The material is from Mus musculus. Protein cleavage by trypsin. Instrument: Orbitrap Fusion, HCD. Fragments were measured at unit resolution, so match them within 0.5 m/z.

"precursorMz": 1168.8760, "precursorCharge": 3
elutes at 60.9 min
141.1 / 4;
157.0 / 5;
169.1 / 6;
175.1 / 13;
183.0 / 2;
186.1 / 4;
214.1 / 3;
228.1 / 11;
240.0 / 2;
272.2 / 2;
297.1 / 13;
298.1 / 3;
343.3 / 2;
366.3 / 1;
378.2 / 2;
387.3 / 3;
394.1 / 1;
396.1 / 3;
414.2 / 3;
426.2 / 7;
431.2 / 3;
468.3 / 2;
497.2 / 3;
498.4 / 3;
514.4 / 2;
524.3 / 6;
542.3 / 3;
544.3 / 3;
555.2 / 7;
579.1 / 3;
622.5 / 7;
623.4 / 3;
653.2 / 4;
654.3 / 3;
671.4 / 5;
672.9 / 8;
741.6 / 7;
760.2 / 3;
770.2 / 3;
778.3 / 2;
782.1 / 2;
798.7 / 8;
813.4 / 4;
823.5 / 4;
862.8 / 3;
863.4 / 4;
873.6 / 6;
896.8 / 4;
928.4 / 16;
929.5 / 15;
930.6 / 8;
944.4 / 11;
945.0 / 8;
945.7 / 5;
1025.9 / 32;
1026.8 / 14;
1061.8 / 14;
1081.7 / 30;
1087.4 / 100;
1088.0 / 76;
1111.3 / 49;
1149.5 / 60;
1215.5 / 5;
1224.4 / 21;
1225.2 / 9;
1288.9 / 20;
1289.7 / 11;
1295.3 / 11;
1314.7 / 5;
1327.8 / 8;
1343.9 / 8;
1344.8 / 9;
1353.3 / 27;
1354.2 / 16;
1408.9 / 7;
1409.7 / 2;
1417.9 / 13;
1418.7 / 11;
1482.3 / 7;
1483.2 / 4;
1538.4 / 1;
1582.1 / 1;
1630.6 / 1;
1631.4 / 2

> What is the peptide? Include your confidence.
1. SSAPAQEEEEDPLAYYENHTSQIEIVRQDR [almost certain, 99%]

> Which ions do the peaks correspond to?
1087.4,y27+++
1111.3,y28+++ or b29+++
1025.9,y16++
1353.3,y22++
1224.4,y20++
1288.9,y21++
1061.8,y17++
175.1,y1 or b2
1417.9,y23++
228.1,b3-H2O
944.4,y15++
1295.3,b23++
1344.8,y11
1327.8,y11-NH3
798.7,y13++
672.9,y11++
622.5,y10++
741.6,y12++
1482.3,y24++
524.3,b6-H2O
671.4,b7
653.2,b7-H2O
414.2,b5
542.3,b6
343.3,b4
778.3,y19+++

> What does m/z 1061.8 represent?
The ion at m/z 1061.8 is y17++, corresponding to the last 17 residues (AYYENHTSQIEIVRQDR), charge 2+.

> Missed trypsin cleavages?
1, on the C-terminal side of R27.